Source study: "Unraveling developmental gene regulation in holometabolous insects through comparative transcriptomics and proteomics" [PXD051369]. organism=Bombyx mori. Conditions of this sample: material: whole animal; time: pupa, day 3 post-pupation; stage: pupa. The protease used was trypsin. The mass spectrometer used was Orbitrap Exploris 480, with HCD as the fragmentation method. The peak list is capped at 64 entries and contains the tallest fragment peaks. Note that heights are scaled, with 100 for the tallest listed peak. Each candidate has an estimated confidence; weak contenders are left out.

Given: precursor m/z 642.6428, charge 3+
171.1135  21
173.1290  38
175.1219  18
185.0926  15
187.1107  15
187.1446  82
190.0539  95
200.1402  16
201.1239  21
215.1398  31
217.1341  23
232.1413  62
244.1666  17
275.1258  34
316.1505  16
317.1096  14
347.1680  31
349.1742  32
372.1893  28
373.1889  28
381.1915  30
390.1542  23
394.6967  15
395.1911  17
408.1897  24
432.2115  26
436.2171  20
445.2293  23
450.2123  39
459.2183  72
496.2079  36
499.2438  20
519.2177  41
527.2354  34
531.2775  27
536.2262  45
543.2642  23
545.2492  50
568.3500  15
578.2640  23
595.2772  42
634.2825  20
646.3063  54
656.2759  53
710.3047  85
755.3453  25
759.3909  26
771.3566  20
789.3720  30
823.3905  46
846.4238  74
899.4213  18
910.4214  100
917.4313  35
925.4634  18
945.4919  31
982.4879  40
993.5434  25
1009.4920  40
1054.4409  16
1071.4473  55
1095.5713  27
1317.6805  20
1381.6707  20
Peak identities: 910.4214 = y8, 710.3047 = y6, 846.4238 = y8-CH4SO, 459.2183 = b7(2+), 646.3063 = y6-CH4SO, 823.3905 = y7, 595.2772 = y5, 1009.4920 = y9, 450.2123 = b7-H2O(2+), 496.2079 = y4, 917.4313 = b7, 349.1742 = y3, 945.4919 = y9-CH4SO, 789.3720 = b6, 373.1889 = int(PFQ), 531.2775 = y5-CH4SO, 759.3909 = y7-CH4SO, 432.2115 = y4-CH4SO, 543.2642 = b9-H2O(2+), 1381.6707 = y12, 1317.6805 = y12-CH4SO, 899.4213 = b7-H2O, 395.1911 = b6(2+), 316.1505 = int(SID)
Match: (carb)-LNHHPFQVSIDVM(ox)SDK
Estimated confidence: 65%
Also possible: other, 35%